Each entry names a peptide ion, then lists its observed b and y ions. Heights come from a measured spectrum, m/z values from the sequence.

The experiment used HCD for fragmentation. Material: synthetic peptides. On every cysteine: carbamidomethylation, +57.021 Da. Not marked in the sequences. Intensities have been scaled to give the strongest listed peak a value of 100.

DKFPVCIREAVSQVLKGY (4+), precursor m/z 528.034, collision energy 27
765.890 | 72 "b13++"
707.409 | 23 "y6"
701.861 | 51 "b12++"
658.345 | 100 "b11++"
608.811 | 90 "b10++"
579.350 | 89 "y5"
573.292 | 16 "b9++"
480.282 | 94 "y4"
397.724 | 21 "y7++"
391.198 | 38 "b3"
367.198 | 26 "y3"
244.129 | 13 "b2"
240.644 | 9 "y4++"
182.081 | 27 "y1"

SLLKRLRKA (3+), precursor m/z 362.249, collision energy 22
499.353 | 12 "y8++"
498.345 | 1 "b8++"
442.811 | 100 "y7++"
434.298 | 4 "b7++"
386.269 | 9 "y6++"
356.247 | 5 "b6++"
322.222 | 1 "y5++"
314.207 | 1 "b3"
299.705 | 1 "b5++"
201.123 | 7 "b2"

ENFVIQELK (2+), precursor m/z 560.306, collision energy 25
990.562 | 1 "y8"
973.499 | 1 "b8"
876.519 | 26 "y7"
860.415 | 1 "b7"
731.372 | 1 "b6"
729.451 | 40 "y6"
630.382 | 100 "y5"
603.314 | 1 "b5"
517.298 | 39 "y4"
495.785 | 1 "y8++"
490.230 | 5 "b4"
438.763 | 7 "y7++"
391.161 | 14 "b3"
389.239 | 10 "y3"
365.229 | 2 "y6++"
315.695 | 1 "y5++"
260.197 | 8 "y2"
244.093 | 22 "b2"
147.113 | 7 "y1"

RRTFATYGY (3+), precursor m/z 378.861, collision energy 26
733.410 | 2 "b6"
632.363 | 1 "b5"
477.251 | 100 "b8++"
448.741 | 30 "b7++"
367.209 | 21 "b6++"
316.685 | 1 "b5++"
281.166 | 1 "b4++"
239.103 | 11 "y2"
207.632 | 1 "b3++"
182.081 | 35 "y1"

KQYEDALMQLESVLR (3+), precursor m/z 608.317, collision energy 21
1220.598 | 1 "b10"
1107.514 | 25 "b9"
979.455 | 27 "b8"
975.529 | 15 "y8"
848.415 | 100 "b7"
844.489 | 48 "y7"
768.374 | 2 "b13++"
735.331 | 28 "b6"
718.840 | 3 "b12++"
716.430 | 66 "y6"
675.324 | 6 "b11++"
664.294 | 4 "b5"
610.803 | 26 "b10++"
603.346 | 87 "y5"
554.261 | 27 "b9++"
549.267 | 1 "b4"
544.810 | 1 "y9++"
490.231 | 17 "b8++"
488.268 | 23 "y8++"
474.303 | 36 "y4"
424.711 | 11 "b7++"
422.748 | 14 "y7++"
387.271 | 9 "y3"
368.169 | 3 "b6++"
358.719 | 12 "y6++"
302.177 | 1 "y5++"
288.203 | 8 "y2"
175.119 | 8 "y1"

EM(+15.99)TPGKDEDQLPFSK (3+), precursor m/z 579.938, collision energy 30
1263.622 | 4 "y11"
1206.600 | 1 "y10"
1147.457 | 1 "b10"
1078.505 | 9 "y9"
1019.399 | 1 "b9"
963.478 | 5 "y8"
834.436 | 8 "y7"
731.365 | 43 "y13++"
719.409 | 8 "y6"
680.841 | 100 "y12++"
632.314 | 16 "y11++"
603.804 | 5 "y10++"
591.350 | 17 "y5"
482.243 | 3 "y8++"
478.266 | 92 "y4"
381.213 | 8 "y3"
378.133 | 4 "b3"
277.085 | 12 "b2"
239.637 | 8 "y4++"
234.145 | 20 "y2"
147.113 | 7 "y1"

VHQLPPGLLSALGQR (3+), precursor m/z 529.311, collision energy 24
1113.641 | 3 "b11"
1011.595 | 1 "y10"
955.572 | 7 "b9"
914.542 | 3 "y9"
857.520 | 1 "y8"
842.488 | 69 "b8"
744.436 | 23 "y7"
729.404 | 24 "b7"
642.377 | 2 "b13++"
631.352 | 100 "y6"
613.866 | 4 "b12++"
575.330 | 5 "b5"
557.324 | 8 "b11++"
554.827 | 6 "y11++"
544.320 | 35 "y5"
521.806 | 15 "b10++"
506.301 | 2 "y10++"
478.290 | 40 "b9++"
478.277 | 40 "b4"
473.283 | 44 "y4"
429.264 | 1 "y8++"
421.748 | 50 "b8++"
372.722 | 11 "y7++"
365.206 | 12 "b7++"
360.199 | 54 "y3"
336.695 | 1 "b6++"
316.180 | 6 "y6++"
303.178 | 3 "y2"
288.169 | 3 "b5++"
272.664 | 2 "y5++"
237.135 | 5 "b2"
175.119 | 3 "y1"

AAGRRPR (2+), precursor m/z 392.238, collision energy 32
512.305 | 43 "b5"
356.204 | 12 "b4"
272.172 | 61 "y2"
256.656 | 14 "b5++"
175.119 | 100 "y1"
143.081 | 31 "b2"

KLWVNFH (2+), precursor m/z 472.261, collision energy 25
815.420 | 52 "y6"
788.445 | 20 "b6"
702.336 | 100 "y5"
641.377 | 3 "b5"
527.334 | 7 "b4"
516.257 | 29 "y4"
428.266 | 9 "b3"
417.188 | 27 "y3"
408.214 | 2 "y6++"
351.672 | 2 "y5++"
303.145 | 24 "y2"
242.186 | 19 "b2"
156.077 | 58 "y1"

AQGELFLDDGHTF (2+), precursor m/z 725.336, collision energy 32
1250.569 | 46 "y11"
1193.547 | 5 "y10"
1064.505 | 28 "y9"
1046.479 | 10 "b10"
951.421 | 51 "y8"
804.352 | 46 "y7"
691.268 | 36 "y6"
646.320 | 3 "b6"
576.241 | 25 "y5"
499.251 | 6 "b5"
461.214 | 20 "y4"
404.193 | 22 "y3"
386.167 | 29 "b4"
267.134 | 8 "y2"
257.124 | 38 "b3"
200.103 | 100 "b2"
166.086 | 5 "y1"

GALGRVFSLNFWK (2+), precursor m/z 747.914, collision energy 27
1366.763 | 13 "y11"
1348.716 | 46 "b12"
1162.637 | 100 "b11"
1015.568 | 35 "b10"
901.525 | 24 "b9"
707.388 | 11 "y5"
701.409 | 18 "b7"
674.862 | 20 "b12++"
594.303 | 12 "y4"
581.822 | 40 "b11++"
508.288 | 24 "b10++"
480.261 | 22 "y3"
333.192 | 67 "y2"
147.113 | 45 "y1"